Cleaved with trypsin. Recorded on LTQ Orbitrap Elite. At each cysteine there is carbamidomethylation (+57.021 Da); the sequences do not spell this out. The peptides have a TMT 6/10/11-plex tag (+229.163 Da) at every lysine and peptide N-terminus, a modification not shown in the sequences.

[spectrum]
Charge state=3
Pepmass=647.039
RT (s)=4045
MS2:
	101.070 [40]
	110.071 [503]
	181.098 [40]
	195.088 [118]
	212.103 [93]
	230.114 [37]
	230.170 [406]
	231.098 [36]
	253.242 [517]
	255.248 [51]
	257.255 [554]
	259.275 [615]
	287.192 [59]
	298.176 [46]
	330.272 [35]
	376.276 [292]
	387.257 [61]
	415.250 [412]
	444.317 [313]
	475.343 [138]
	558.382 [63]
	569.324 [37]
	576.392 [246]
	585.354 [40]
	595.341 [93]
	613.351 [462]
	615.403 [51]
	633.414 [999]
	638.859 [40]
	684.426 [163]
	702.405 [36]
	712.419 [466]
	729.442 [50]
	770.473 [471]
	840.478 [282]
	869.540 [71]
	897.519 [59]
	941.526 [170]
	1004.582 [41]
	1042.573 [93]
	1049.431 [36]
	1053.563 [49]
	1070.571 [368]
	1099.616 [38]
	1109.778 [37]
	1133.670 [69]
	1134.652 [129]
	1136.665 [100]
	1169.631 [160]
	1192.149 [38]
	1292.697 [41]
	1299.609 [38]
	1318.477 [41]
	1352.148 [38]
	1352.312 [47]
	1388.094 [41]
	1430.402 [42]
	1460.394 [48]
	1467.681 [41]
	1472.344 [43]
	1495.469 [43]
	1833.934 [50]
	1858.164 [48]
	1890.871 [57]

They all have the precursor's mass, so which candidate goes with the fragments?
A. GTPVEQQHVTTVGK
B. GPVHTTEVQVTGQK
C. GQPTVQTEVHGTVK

Option C: GQPTVQTEVHGTVK.

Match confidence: firm, 99%
Fragment matches:
* 633.414 = y4+
* 110.071 = imm. H
* 770.473 = y5+
* 712.419 = b5+
* 613.351 = b4+
* 415.250 = b2+
* 230.170 = tag ion
* 1070.571 = b8+
* 376.276 = y1+
* 840.478 = b6+
* 576.392 = y3+
* 941.526 = b7+
* 684.426 = a5+
* 1169.631 = b9+
* 475.343 = y2+
* 195.088 = int(HG)
* 212.103 = int(QT-H2O)
* 595.341 = b4-H2O+
* 1042.573 = a8+
* 869.540 = y6+
* 558.382 = y3-H2O+
* 387.257 = a2+
* 287.192 = b1+
* 615.403 = y4-H2O+
* 298.176 = int(PTV)
* 101.070 = imm. Q
* 585.354 = a4+
* 230.114 = int(QT)
* 231.098 = int(TE)